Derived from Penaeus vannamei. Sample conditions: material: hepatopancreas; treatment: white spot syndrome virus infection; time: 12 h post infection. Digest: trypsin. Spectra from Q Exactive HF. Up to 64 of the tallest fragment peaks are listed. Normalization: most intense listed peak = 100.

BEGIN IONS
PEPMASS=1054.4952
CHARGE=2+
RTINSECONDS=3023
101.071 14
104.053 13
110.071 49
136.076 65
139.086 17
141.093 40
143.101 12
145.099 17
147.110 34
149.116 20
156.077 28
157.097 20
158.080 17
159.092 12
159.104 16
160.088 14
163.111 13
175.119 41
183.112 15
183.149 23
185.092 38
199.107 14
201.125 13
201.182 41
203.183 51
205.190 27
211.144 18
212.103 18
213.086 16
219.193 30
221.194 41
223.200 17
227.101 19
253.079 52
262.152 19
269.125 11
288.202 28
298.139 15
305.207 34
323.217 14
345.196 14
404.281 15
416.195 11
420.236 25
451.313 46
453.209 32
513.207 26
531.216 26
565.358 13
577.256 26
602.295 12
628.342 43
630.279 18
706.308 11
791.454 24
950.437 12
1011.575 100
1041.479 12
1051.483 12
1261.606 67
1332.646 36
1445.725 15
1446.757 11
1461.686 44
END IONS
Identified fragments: 175.119 y1, 262.152 y2, 577.256 y5, 706.308 y6, 950.437 y8, 1051.483 y9, 1261.606 y11, 1332.646 y12, 1461.686 y13, 416.195 b5-H2O, 531.216 b6-NH3, 630.279 b7-NH3, 298.139 int. EAP, 104.053 imm M
Top hit: FGGTANVEAPLTMIEGEESR (90%)
Modifications: none; Elemental formula: C89H142N24O33S; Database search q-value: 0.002; From protein: VWFA domain-containing protein (C7M84_015310, A0A423SR26); Observed mass: 2106.976 Da